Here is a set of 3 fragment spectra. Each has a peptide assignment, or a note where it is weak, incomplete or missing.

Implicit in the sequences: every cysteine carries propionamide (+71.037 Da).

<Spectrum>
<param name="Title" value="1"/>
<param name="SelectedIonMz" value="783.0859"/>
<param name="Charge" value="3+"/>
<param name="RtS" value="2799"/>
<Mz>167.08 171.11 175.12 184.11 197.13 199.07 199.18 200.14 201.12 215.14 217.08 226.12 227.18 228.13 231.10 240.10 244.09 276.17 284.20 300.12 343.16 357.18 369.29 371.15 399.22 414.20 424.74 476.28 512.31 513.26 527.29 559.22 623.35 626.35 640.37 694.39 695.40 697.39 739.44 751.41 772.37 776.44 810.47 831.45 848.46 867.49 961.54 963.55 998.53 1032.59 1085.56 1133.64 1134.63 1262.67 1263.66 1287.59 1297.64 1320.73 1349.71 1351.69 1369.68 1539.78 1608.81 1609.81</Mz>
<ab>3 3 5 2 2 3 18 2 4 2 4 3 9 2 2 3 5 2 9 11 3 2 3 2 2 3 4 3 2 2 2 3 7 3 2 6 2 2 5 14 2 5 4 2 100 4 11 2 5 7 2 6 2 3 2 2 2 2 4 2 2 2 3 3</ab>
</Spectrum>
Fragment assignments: 175.12 is y1; 276.17 is y2; 476.28 is y3; 623.35 is y4; 694.39 is y5; 751.41 is y6; 848.46 is y7; 424.74 is y7 2+; 961.54 is y8; 1032.59 is y9; 1133.64 is y10; 1262.67 is y11; 1349.71 is y12; 1608.81 is y15; 227.18 is b2; 284.20 is b3; 512.31 is b5; 640.37 is b6; 739.44 is b7; 810.47 is b8; 867.49 is b9; 998.53 is b10; 1085.56 is b11; 831.45 is y7-NH3; 1297.64 is b13-H2O; 1369.68 is b14-NH3; 199.18 is a2; 171.11 is int. IG; 199.07 is int. SE-H2O; 200.14 is int. QV-CO; 217.08 is int. SE; 226.12 is int. PGA; 228.13 is int. QV; 231.10 is int. ET; 244.09 is int. DQ; 343.16 is int. DQV; 357.18 is int. LDQ; 399.22 is int. IGLD; 414.20 is int. GLDQ; 1609.81 is y15 isotope
Putative peptide: IIGLDQVAGMSETALPGAFK[Lactyl]TR
Probability correct: 75%

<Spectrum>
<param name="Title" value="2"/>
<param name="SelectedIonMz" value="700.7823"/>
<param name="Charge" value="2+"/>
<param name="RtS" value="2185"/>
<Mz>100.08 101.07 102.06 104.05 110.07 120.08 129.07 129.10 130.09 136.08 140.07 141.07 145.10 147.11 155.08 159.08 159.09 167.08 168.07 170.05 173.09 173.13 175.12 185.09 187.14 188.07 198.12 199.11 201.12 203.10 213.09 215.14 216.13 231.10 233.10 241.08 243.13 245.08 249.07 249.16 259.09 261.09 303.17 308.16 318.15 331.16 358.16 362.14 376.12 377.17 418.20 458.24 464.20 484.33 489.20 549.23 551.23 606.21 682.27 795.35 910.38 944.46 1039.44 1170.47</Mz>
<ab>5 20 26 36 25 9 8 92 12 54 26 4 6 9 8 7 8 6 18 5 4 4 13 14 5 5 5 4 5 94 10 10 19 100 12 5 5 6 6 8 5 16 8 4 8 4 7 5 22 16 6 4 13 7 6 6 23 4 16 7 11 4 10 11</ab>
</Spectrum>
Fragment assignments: 249.07 is y2; 377.17 is y3; 464.20 is y4; 551.23 is y5; 682.27 is y6; 795.35 is y7; 910.38 is y8; 1039.44 is y9; 1170.47 is y10; 231.10 is b2; 362.14 is b3; 606.21 is b5; 213.09 is b2-H2O; 203.10 is a2; 303.17 is int. SSK; 331.16 is int. SKD; 358.16 is int. EDL; 376.12 is int. MED; 418.20 is int. SSKD; 489.20 is int. MEDL; 102.06 is imm(E); 104.05 is imm(M)
Putative peptide: TEMEDLMSSKDD
Probability correct: 99%
Formula: C54H89N13O26S2 | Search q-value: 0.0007 | Organism: Homo sapiens

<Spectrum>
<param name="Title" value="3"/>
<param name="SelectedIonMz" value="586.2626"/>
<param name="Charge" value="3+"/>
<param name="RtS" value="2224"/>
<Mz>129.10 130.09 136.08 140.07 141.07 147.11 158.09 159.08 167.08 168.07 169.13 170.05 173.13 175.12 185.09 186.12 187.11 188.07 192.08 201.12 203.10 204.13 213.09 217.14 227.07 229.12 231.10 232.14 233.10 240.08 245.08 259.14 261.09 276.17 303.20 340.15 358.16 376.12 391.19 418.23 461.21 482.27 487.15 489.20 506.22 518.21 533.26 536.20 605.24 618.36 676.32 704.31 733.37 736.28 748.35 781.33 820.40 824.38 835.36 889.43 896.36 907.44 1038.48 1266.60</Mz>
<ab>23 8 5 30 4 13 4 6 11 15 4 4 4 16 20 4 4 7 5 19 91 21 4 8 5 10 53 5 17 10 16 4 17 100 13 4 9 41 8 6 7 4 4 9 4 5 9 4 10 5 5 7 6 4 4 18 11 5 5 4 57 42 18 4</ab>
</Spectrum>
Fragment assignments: 147.11 is y1; 204.13 is y2; 303.20 is y3; 418.23 is y4; 533.26 is y5; 733.37 is y6; 820.40 is y7; 907.44 is y8; 1038.48 is y9; 1266.60 is y11; 231.10 is b2; 129.10 is y1-H2O; 130.09 is y1-NH3; 186.12 is y2-H2O; 187.11 is y2-NH3; 889.43 is y8-H2O; 213.09 is b2-H2O; 203.10 is a2; 340.15 is int. EDL-H2O; 358.16 is int. EDL; 376.12 is int. MED; 489.20 is int. MEDL; 518.21 is int. SK[Lactyl]DD
Putative peptide: TEMEDLMSSK[Lactyl]DDVGK
Probability correct: 75%

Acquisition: The biological source of the sample is Homo sapiens. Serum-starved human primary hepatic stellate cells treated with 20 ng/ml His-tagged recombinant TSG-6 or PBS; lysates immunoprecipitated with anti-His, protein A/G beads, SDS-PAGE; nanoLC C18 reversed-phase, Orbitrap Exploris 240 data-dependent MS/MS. Digest: trypsin. Fragmentation was carried out by HCD.